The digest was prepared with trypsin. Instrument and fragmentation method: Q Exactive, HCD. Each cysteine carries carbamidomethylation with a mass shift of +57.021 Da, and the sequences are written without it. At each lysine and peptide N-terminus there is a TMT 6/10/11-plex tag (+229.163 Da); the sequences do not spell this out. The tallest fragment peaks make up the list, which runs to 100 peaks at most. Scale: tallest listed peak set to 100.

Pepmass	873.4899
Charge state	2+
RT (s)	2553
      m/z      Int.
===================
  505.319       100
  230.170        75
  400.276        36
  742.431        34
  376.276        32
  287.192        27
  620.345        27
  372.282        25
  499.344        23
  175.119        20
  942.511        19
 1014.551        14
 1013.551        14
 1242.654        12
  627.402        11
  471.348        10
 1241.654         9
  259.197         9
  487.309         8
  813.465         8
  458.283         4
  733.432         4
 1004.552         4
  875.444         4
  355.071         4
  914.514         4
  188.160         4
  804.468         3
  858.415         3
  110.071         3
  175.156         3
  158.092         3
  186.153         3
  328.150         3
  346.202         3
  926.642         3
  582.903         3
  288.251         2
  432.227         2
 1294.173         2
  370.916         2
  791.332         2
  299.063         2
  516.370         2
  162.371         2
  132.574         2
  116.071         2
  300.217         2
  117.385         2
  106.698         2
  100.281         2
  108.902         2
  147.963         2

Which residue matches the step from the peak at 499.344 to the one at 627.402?
The gap is 128.058, which matches glutamine (Q), residue mass 128.059.

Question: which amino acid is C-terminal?
Lysine [K].

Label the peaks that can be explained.
230.170 is intact tag | 259.197 is a1 | 287.192 is b1 | 372.282 is a2 | 376.276 is y1 | 400.276 is b2 | 471.348 is a3 | 487.309 is y2-H2O | 499.344 is b3 | 505.319 is y2 | 620.345 is y3 | 627.402 is b4 | 733.432 is y4 | 742.431 is b5 | 804.468 is y5 | 813.465 is b6 | 914.514 is a7 | 942.511 is b7 | 1004.552 is y7 | 1013.551 is b8 | 1014.551 is b8 iso1 | 1241.654 is b10 | 1242.654 is b10 iso1

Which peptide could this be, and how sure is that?
GLVQDAEAIN[+0.9840]EK
Confidence in the match: very strong, 99%

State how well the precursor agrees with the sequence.
Computed m/z 873.4879, giving +2.3 ppm error.

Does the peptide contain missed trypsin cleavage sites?
Missed cleavages: none.

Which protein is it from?
Laminin subunit alpha-2 (Lama2, Q60675), residues 1680 to 1691.